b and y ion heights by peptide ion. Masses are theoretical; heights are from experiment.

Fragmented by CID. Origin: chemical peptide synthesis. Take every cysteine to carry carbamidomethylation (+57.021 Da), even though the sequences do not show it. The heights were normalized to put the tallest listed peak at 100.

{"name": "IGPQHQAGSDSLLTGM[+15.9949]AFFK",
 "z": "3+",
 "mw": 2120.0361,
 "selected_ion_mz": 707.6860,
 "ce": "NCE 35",
 "Mz": [267.1452,268.1656,294.1812,330.1647,331.1745,366.6930,395.2037,396.2242,409.1993,438.7198,441.2496,465.7413,496.2332,512.2867,522.2833,533.2831,539.7493,565.7994,596.2913,623.3128,652.8333,659.3221,661.3416,666.8289,703.3572,716.3436,730.8582,731.8679,732.3787,789.4002,794.8875,805.3856,817.3913,840.9041,863.4169,876.4323,914.4384,927.4462,930.4753,987.9725,991.4592,1043.5594,1078.4912,1130.5914,1191.5753,1245.6184,1304.6593,1389.6719,1827.8694],
 "rel": [0.7,0.3,10.4,0.4,0.5,0.9,1.2,1.6,2.9,2.5,17.0,11.5,14.6,6.8,5.6,2.1,27.4,4.7,85.7,2.2,66.7,9.8,5.6,5.2,0.1,67.0,0.8,7.2,7.2,2.2,1.7,15.1,100.0,10.6,3.4,2.2,41.5,2.2,68.6,41.3,5.0,5.2,6.3,3.5,9.4,0.5,1.0,0.2,0.1],
 "ion": ["b5^2+","b3","y2","y5^2+","b6^2+","b7^2+","b8^2+","b4","y7^2+","b9^2+","y3","y8^2+","b10^2+","y4","y9^2+","b5","b11^2+","y10^2+","b12^2+","y11^2+","b13^2+","y5","b6","y12^2+","b14^2+","y6","y14^2+","b15^2+","b7","b8","y15^2+","b16^2+","y7","b17^2+","y16^2+","b9","b18^2+","y17^2+","y8","b19^2+","b10","y9","b11","y10","b12","y11","b13","y13","b18"]}

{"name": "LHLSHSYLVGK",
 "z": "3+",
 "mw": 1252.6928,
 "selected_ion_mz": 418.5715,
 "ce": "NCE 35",
 "Mz": [182.6208,208.6470,226.1368,251.1503,290.1787,303.2027,364.2343,416.2867,419.7140,445.7402,451.2664,476.2560,525.7902,554.3009,570.8116,579.3501,588.3253,666.3821,675.3573,803.4410,838.4206,890.4730,951.5047,1003.5571],
 "rel": [0.1,0.8,0.4,100.0,1.5,12.0,16.9,0.5,3.6,18.1,2.9,18.5,8.9,9.1,43.9,24.4,8.5,47.4,2.3,2.8,3.6,3.1,3.7,0.3],
 "ion": ["b3^2+","y4^2+","b4^2+","b2","y5^2+","y3","b3","y4","b7^2+","y8^2+","b4","b8^2+","b9^2+","b10^2+","y10^2+","y5","b5","y6","b6","y7","b7","y8","b8","y9"]}

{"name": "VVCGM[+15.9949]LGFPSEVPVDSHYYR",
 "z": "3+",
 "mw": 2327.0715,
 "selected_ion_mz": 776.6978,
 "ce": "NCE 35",
 "Mz": [251.1264,338.1823,359.1747,363.1719,416.1962,420.6854,470.2196,501.2456,518.7460,563.2316,568.2802,638.3045,676.3157,676.3175,724.8439,725.3365,733.3372,798.3781,826.8888,840.3635,880.4056,883.4308,914.4238,939.4319,977.4583,985.4593,1036.4846,1064.4904,1065.4746,1077.4872,1115.0088,1135.5531,1193.5330,1264.5957,1292.6013,1351.6277,1448.6804,1595.7489,1603.7495],
 "rel": [1.8,2.9,12.9,3.9,6.1,6.9,7.5,11.1,60.4,8.0,15.6,11.0,40.6,40.6,82.3,80.3,27.1,34.9,59.8,14.7,45.8,46.5,5.4,10.9,5.8,65.6,68.4,9.2,100.0,10.9,4.5,5.5,10.0,3.5,14.5,2.8,2.4,1.1,0.9],
 "ion": ["y3^2+","y2","b3","y5^2+","b4","y6^2+","y7^2+","y3","y8^2+","b5","y9^2+","y4","b6","y11^2+","y12^2+","y5","b7","y13^2+","y14^2+","y6","b8","y15^2+","b17^2+","y7","b9","y17^2+","y8","b10","y18^2+","b19^2+","y19^2+","y9","b11","y10","b12","y11","y12","y13","b15"]}

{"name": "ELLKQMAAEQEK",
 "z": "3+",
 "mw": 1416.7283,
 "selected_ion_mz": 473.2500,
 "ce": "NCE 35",
 "Mz": [147.1128,243.1339,267.1319,276.1554,302.6505,338.1690,356.2180,372.2097,404.2140,407.7282,443.2468,467.7186,484.3130,507.7681,531.7661,533.2566,588.3081,604.2937,612.3715,636.3187,675.3308,743.4120,806.3713,814.4492,885.4863],
 "rel": [1.4,1.7,2.7,2.8,26.0,23.6,2.0,1.0,13.9,8.3,2.7,7.4,0.1,0.9,41.6,35.2,7.1,100.0,0.8,1.9,30.5,0.2,0.4,0.6,0.1],
 "ion": ["y1","b2","y4^2+","y2","y5^2+","y6^2+","b3","b6^2+","y3","b7^2+","b8^2+","y8^2+","b4","b9^2+","y9^2+","y4","y10^2+","y5","b5","b11^2+","y6","b6","y7","b7","b8"]}

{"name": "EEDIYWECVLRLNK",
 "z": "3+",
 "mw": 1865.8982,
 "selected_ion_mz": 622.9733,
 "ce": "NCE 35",
 "Mz": [259.0925,261.1557,265.6741,322.2161,371.7503,374.1194,374.2398,451.7657,487.2035,516.2869,530.3409,609.3266,643.4250,650.2668,690.8583,742.4934,747.3401,747.4003,804.9138,836.3461,869.4351,902.5240,965.3887,1031.5667],
 "rel": [0.4,0.1,0.2,0.2,0.2,0.4,0.4,2.3,0.2,9.6,0.3,32.1,0.2,0.1,100.0,0.1,4.3,4.3,9.9,0.1,0.7,0.2,0.1,0.1],
 "ion": ["b2","y2","y4^2+","y5^2+","y6^2+","b3","y3","y7^2+","b4","y8^2+","y4","y9^2+","y5","b5","y10^2+","y6","b11^2+","y11^2+","y12^2+","b6","y13^2+","y7","b7","y8"]}

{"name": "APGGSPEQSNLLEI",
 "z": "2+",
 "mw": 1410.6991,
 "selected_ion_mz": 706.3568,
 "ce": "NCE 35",
 "Mz": [226.1186,261.1445,283.1401,370.1721,374.2286,467.2249,487.3126,596.2675,601.3555,688.3876,724.3260,811.3581,816.4462,925.4010,945.4888,1038.4851,1042.5415,1129.5735,1151.5691,1186.5950,1243.6165,1280.6117,1340.6692],
 "rel": [0.3,17.6,1.4,11.1,7.4,0.6,3.8,8.9,7.1,69.0,16.9,8.0,4.9,16.7,1.8,63.0,7.3,0.9,100.0,0.5,0.1,14.7,0.1],
 "ion": ["b3","y2","b4","b5","y3","b6","y4","b7","y5","y6","b8","b9","y7","b10","y8","b11","y9","y10","b12","y11","y12","b13","y13"]}

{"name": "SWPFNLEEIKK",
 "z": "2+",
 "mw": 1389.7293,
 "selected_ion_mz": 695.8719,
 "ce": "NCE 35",
 "Mz": [274.1186,275.2078,323.6921,371.1714,380.2342,388.2918,437.2556,510.7899,517.3344,518.2398,559.3162,622.8192,632.2827,646.3770,652.3559,745.3668,759.4611,873.5040,874.4094,1003.4520,1020.5724,1116.5360,1117.6252,1244.6310],
 "rel": [5.1,1.3,0.1,0.2,0.1,1.2,0.2,0.7,1.2,0.9,100.0,0.7,0.8,1.8,1.9,0.4,2.0,3.6,1.6,0.6,2.3,0.7,25.8,0.9],
 "ion": ["b2","y2","y5^2+","b3","y6^2+","y3","y7^2+","y8^2+","y4","b4","y9^2+","b10^2+","b5","y5","y10^2+","b6","y6","y7","b7","b8","y8","b9","y9","b10"]}

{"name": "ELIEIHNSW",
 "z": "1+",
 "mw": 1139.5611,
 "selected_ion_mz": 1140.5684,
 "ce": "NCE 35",
 "Mz": [356.2180,406.1721,485.2606,543.2310,598.3447,656.3151,735.4036,785.3577,849.4465,898.4418,936.4785,1011.5258],
 "rel": [4.0,2.7,9.4,78.4,8.6,39.6,67.4,23.3,86.8,13.5,100.0,6.5],
 "ion": ["b3","y3","b4","y4","b5","y5","b6","y6","b7","y7","b8","y8"]}

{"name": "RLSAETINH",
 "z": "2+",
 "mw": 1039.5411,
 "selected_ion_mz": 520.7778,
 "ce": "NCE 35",
 "Mz": [156.0768,270.1197,270.1924,307.1506,357.2245,383.2037,386.1852,386.2216,428.2616,443.2431,484.2514,557.3042,613.2940,658.3519,684.3311,771.3632,771.4359,884.4472,885.4789],
 "rel": [17.6,23.6,23.6,0.1,1.0,3.0,0.7,0.7,2.6,1.3,10.9,20.0,0.9,14.9,0.5,58.6,58.6,3.9,100.0],
 "ion": ["y1","y2","b2","y5^2+","b3","y3","y7^2+","b7^2+","b4","b8^2+","y4","b5","y5","b6","y6","y7","b7","y8","b8"]}

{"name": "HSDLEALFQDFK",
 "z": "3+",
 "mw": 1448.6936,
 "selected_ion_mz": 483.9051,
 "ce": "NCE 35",
 "Mz": [147.1128,205.1077,225.0982,227.1082,269.1370,291.6295,294.1812,327.1481,340.1252,342.6712,383.6901,399.2133,409.2082,434.7318,453.2092,457.2243,499.2531,521.2536,537.2667,578.7671,582.2518,613.3086,652.3013,653.2889,656.8246,684.3351,766.3730,797.4192,868.4564,913.4414,997.4989,1041.5000,1156.5270],
 "rel": [2.4,0.3,0.8,2.1,3.3,3.0,8.1,17.5,1.4,31.2,71.3,22.6,14.9,22.0,7.9,34.3,1.4,7.0,29.9,6.1,21.5,1.9,10.3,84.6,1.0,100.0,31.4,10.7,4.8,1.9,0.1,0.1,0.7],
 "ion": ["y1","y3^2+","b2","b4^2+","y4^2+","b5^2+","y2","b6^2+","b3","y5^2+","b7^2+","y6^2+","y3","y7^2+","b4","b8^2+","y8^2+","b9^2+","y4","b10^2+","b5","y10^2+","b11^2+","b6","y11^2+","y5","b7","y6","y7","b8","y8","b9","b10"]}

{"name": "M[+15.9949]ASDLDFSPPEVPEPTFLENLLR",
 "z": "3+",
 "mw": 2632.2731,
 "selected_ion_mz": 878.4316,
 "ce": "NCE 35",
 "Mz": [258.1686,288.2030,306.1118,322.6899,379.2320,401.2871,421.1388,503.2900,515.3300,534.2228,551.8164,616.3377,644.3726,649.2498,664.8641,714.3983,757.4567,778.9196,796.3182,827.4460,883.3502,904.5251,919.4883,980.4030,1005.5728,1050.5360,1077.4557,1102.6255,1107.0781,1164.5916,1206.4983,1231.6681,1243.6261,1305.5668,1328.7208,1402.6195,1427.7893,1531.6621,1556.8319,1653.8846],
 "rel": [0.4,0.9,1.3,0.6,0.2,8.3,13.6,2.4,4.2,2.4,25.1,2.4,31.1,6.8,100.0,16.0,15.3,4.2,4.8,9.9,2.4,8.8,5.8,4.1,6.0,4.9,2.1,30.3,2.5,2.4,5.8,3.6,1.3,27.9,42.3,0.6,2.1,4.2,0.8,0.7],
 "ion": ["y4^2+","y2","b3","y5^2+","y6^2+","y3","b4","y8^2+","y4","b5","y9^2+","y10^2+","y5","b6","y11^2+","y12^2+","y6","y13^2+","b7","y14^2+","b8","y7","y16^2+","b9","y8","y18^2+","b10","y9","y19^2+","y20^2+","b11","y10","y22^2+","b12","y11","b13","y12","b14","y13","y14"]}

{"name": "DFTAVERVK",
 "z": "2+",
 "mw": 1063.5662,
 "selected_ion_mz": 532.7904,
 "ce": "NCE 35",
 "Mz": [246.1812,263.1026,266.1661,315.7003,351.2189,364.1503,401.7427,402.2823,410.2034,435.1874,459.7376,475.2769,534.2559,630.3933,663.2985,701.4304,802.4781,819.3995,918.4680,949.5466],
 "rel": [3.6,21.0,0.2,4.7,8.2,17.6,100.0,100.0,1.6,9.9,1.3,84.6,0.1,71.9,4.1,71.2,50.1,9.0,18.5,0.1],
 "ion": ["y2","b2","y4^2+","y5^2+","y6^2+","b3","y7^2+","y3","b7^2+","b4","b8^2+","y8^2+","b5","y5","b6","y6","y7","b7","b8","y8"]}